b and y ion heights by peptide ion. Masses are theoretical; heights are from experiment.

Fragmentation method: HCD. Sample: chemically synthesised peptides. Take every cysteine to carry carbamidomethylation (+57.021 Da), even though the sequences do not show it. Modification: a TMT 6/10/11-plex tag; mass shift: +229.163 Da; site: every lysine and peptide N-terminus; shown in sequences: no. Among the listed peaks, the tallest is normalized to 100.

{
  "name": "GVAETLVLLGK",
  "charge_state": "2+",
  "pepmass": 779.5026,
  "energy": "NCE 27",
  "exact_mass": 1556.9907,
  "mass_to_charge": [287.192, 376.276, 386.260, 433.297, 457.297, 546.381, 586.340, 659.465, 687.387, 758.534, 800.472, 871.618, 899.540, 972.665, 1012.624, 1101.708, 1125.708, 1172.745, 1182.729],
  "relInt": [9, 24, 43, 100, 20, 55, 32, 55, 19, 47, 52, 19, 55, 28, 42, 17, 53, 24, 11],
  "assignment": ["b(1)", "y(1)", "b(2)", "y(2)", "b(3)", "y(3)", "b(4)", "y(4)", "b(5)", "y(5)", "b(6)", "y(6)", "b(7)", "y(7)", "b(8)", "y(8)", "b(9)", "y(9)", "b(10)"]
}

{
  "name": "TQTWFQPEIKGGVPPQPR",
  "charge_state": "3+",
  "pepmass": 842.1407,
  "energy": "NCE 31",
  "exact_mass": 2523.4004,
  "mass_to_charge": [594.336, 746.403, 752.446, 807.447, 966.043, 1021.530],
  "relInt": [67, 33, 67, 100, 67, 33],
  "assignment": ["y(5)", "b(4)", "y(12)++", "y(8)", "b(13)++", "b(6)"]
}

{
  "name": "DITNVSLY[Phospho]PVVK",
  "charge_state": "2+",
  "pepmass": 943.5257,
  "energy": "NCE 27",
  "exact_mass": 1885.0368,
  "mass_to_charge": [345.197, 376.276, 458.281, 475.344, 559.329, 671.465, 673.372, 772.440, 859.472, 914.495, 972.556, 1027.579, 1114.611, 1213.679, 1215.586, 1327.722, 1411.707, 1428.770, 1510.776, 1541.854],
  "relInt": [30, 100, 28, 26, 19, 70, 33, 92, 28, 34, 23, 17, 79, 14, 39, 8, 12, 19, 23, 11],
  "assignment": ["b(1)", "y(1)", "b(2)", "y(2)", "b(3)", "y(4)", "b(4)", "b(5)", "b(6)", "y(5)", "b(7)", "y(6)", "y(7)", "y(8)", "b(8)", "y(9)", "b(10)", "y(10)", "b(11)", "y(11)"]
}

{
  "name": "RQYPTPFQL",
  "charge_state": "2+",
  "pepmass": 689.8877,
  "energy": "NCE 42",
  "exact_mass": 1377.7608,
  "mass_to_charge": [132.102, 260.160, 386.271, 387.727, 407.229, 438.250, 486.777, 504.282, 514.330, 560.311, 605.329, 624.340, 677.393, 702.382, 774.446, 865.445, 875.494, 972.546, 1119.615],
  "relInt": [37, 39, 89, 77, 18, 100, 67, 26, 40, 51, 5, 25, 61, 7, 11, 2, 49, 5, 16],
  "assignment": ["y(1)", "y(2)", "b(1)", "b(4)++", "y(3)", "b(5)++", "b(6)++", "y(4)", "b(2)", "b(7)++", "y(5)", "b(8)++", "b(3)", "y(6)", "b(4)", "y(7)", "b(5)", "b(6)", "b(7)"]
}

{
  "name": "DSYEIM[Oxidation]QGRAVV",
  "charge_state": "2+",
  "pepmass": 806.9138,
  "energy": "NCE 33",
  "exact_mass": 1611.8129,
  "mass_to_charge": [217.155, 345.197, 432.229, 501.314, 595.292, 629.373, 663.321, 698.840, 724.335, 748.374, 776.408, 837.419, 889.492, 984.455, 1181.598, 1268.630],
  "relInt": [7, 89, 37, 17, 25, 18, 50, 20, 100, 59, 13, 76, 17, 19, 10, 16],
  "assignment": ["y(2)", "b(1)", "b(2)", "y(5)", "b(3)", "y(6)", "b(9)++", "b(10)++", "b(4)", "b(11)++", "y(7)", "b(5)", "y(8)", "b(6)", "y(10)", "y(11)"]
}

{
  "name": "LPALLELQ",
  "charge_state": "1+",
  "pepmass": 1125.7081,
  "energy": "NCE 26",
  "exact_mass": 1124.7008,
  "mass_to_charge": [260.160, 343.254, 440.307, 502.287, 511.344, 615.371, 624.428, 737.512, 783.461, 866.555, 979.639],
  "relInt": [2, 40, 2, 2, 16, 1, 41, 52, 70, 98, 100],
  "assignment": ["y(2)", "b(1)", "b(2)", "y(4)", "b(3)", "y(5)", "b(4)", "b(5)", "y(7)", "b(6)", "b(7)"]
}

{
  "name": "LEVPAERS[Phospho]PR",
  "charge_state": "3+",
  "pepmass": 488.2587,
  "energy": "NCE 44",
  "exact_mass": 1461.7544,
  "mass_to_charge": [175.119, 272.172, 298.139, 343.254, 472.297, 512.803, 571.365, 668.418, 739.455, 868.498],
  "relInt": [58, 75, 5, 34, 100, 5, 41, 3, 6, 3],
  "assignment": ["y(1)", "y(2)", "y(4)++", "b(1)", "b(2)", "b(7)++", "b(3)", "b(4)", "b(5)", "b(6)"]
}

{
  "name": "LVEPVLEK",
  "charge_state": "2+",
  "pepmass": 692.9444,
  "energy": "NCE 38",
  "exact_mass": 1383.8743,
  "mass_to_charge": [343.254, 376.276, 407.765, 442.323, 505.318, 571.365, 618.402, 668.418, 717.471, 767.486, 814.524, 880.570, 943.566, 1009.613, 1042.635],
  "relInt": [100, 51, 2, 60, 26, 78, 31, 7, 5, 13, 64, 6, 15, 6, 15],
  "assignment": ["b(1)", "y(1)", "y(5)++", "b(2)", "y(2)", "b(3)", "y(3)", "b(4)", "y(4)", "b(5)", "y(5)", "b(6)", "y(6)", "b(7)", "y(7)"]
}

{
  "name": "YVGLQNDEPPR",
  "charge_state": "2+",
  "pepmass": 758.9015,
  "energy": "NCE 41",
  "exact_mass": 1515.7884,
  "mass_to_charge": [175.119, 272.172, 369.224, 393.234, 492.302, 498.267, 549.323, 613.294, 662.407, 727.337, 790.466, 855.396, 904.509, 968.480, 1019.536, 1025.501, 1124.569, 1148.578],
  "relInt": [41, 11, 100, 46, 19, 30, 35, 2, 21, 2, 10, 2, 4, 1, 15, 7, 6, 4],
  "assignment": ["y(1)", "y(2)", "y(3)", "b(1)", "b(2)", "y(4)", "b(3)", "y(5)", "b(4)", "y(6)", "b(5)", "y(7)", "b(6)", "y(8)", "b(7)", "y(9)", "y(10)", "b(8)"]
}